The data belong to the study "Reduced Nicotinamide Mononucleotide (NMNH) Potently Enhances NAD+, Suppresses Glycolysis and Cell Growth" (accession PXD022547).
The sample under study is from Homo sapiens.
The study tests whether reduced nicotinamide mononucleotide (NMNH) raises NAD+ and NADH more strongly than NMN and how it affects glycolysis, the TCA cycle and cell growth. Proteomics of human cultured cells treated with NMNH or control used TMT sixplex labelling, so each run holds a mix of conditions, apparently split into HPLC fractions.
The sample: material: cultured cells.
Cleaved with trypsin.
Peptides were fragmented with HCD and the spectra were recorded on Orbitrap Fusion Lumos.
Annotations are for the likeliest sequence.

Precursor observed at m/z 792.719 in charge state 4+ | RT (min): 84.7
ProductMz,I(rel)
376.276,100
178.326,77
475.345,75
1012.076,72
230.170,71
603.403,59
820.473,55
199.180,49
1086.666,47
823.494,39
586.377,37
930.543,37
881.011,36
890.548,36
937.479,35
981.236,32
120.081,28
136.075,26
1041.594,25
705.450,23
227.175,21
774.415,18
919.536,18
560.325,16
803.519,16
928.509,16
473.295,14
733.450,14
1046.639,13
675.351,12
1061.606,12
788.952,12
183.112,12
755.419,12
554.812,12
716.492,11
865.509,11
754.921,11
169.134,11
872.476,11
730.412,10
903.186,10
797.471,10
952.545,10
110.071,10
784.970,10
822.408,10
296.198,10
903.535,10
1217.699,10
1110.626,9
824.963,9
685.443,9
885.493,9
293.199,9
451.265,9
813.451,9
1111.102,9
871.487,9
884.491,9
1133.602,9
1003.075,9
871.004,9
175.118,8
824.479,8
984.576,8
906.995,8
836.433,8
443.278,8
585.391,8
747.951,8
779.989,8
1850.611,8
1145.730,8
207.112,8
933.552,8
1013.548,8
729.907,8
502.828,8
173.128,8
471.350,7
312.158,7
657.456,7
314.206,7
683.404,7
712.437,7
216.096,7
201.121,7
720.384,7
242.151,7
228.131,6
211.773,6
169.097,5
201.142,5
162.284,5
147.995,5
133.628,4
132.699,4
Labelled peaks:
376.276 → y1 +K[TMT6plex]
475.345 → y2 +V
603.403 → y3 +Q
716.492 → y4 +L
803.519 → y5 +S
890.548 → y6 +S
1086.666 → y8 +PV
779.989 → y10²⁺ +K[TMT6plex]D
823.494 → y11²⁺ +S
881.011 → y12²⁺ +D
930.543 → y13²⁺ +V
1012.076 → y14²⁺ +Y
1061.606 → y15²⁺ +V
865.509 → y17³⁺ +K[TMT6plex]D
903.186 → y18³⁺ +L
981.236 → y20³⁺ +SF
227.175 → b2 +LL
314.206 → b3 +S
1046.639 → b7
1145.730 → b8 +V
1041.594 → b14²⁺
585.391 → y3-H2O
586.377 → y3-NH3
1003.075 → y14-H2O²⁺
1110.626 → y16-NH3²⁺
296.198 → b3-H2O
1217.699 → b18-H2O²⁺
199.180 → a2
173.128 → int(LS-CO)
183.112 → int(LS-H2O)
201.121 → int(LS)
242.151 → int(LQ)
312.158 → int(DPV)
471.350 → int(LK[TMT6plex])
473.295 → int(K[TMT6plex]D)
560.325 → int(DSK[TMT6plex])
675.351 → int(DSK[TMT6plex]D)
685.443 → int(LK[TMT6plex]DV)
705.450 → int(SFLK[TMT6plex])
120.081 → F immonium
136.075 → Y immonium
230.170 → tag ion
Possible peptides: {"LLSFLK[TMT6plex]DVYVDSK[TMT6plex]DPVSSLQVK[TMT6plex]": 0.99}
Theoretical neutral mass: 3166.8462 Da | Matched intensity: 62% | Cleavages seen: 17 of 21 | Source protein: NADH dehydrogenase [ubiquinone] 1 alpha subcomplex assembly factor 4 (NDUFAF4, Q9P032) | Protein positions: 61-82 | Species: Homo sapiens